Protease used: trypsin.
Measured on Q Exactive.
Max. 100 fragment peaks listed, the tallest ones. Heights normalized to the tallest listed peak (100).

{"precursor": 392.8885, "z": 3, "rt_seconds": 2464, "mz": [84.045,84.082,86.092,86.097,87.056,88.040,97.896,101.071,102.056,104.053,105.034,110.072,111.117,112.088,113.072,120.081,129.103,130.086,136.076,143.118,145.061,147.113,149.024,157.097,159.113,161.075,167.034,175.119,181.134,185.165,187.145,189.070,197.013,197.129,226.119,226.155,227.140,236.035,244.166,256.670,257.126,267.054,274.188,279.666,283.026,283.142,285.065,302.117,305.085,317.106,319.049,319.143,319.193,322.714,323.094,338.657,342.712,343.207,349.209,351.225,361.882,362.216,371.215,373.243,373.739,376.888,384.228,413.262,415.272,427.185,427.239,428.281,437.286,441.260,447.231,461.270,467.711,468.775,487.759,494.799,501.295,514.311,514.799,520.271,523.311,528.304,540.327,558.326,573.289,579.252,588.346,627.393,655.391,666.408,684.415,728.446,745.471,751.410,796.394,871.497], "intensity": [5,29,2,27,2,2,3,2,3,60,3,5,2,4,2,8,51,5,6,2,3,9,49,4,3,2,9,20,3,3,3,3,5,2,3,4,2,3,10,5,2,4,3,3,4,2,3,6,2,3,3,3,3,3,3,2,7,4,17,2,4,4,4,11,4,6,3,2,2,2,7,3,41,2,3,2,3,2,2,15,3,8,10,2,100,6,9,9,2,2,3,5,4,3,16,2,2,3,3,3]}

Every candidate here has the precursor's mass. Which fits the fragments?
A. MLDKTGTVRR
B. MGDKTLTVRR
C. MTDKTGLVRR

Best fit: B

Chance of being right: 99%
Ion assignments:
y1: 175.12
y5²⁺: 322.71
y6: 745.47
y6²⁺: 373.24
y7²⁺: 437.29
y8²⁺: 494.80
y9²⁺: 523.31
y9³⁺: 349.21
b2: 189.07
y3-NH3: 413.26
y4-NH3: 514.31
y5-NH3: 627.39
y6-NH3: 728.45
y7-H2O²⁺: 428.28
y9-NH3²⁺: 514.80
a2: 161.08
K-NH3 immonium: 84.08
L/I immonium: 86.10
D immonium: 88.04
M immonium: 104.05
R-NH3 immonium: 112.09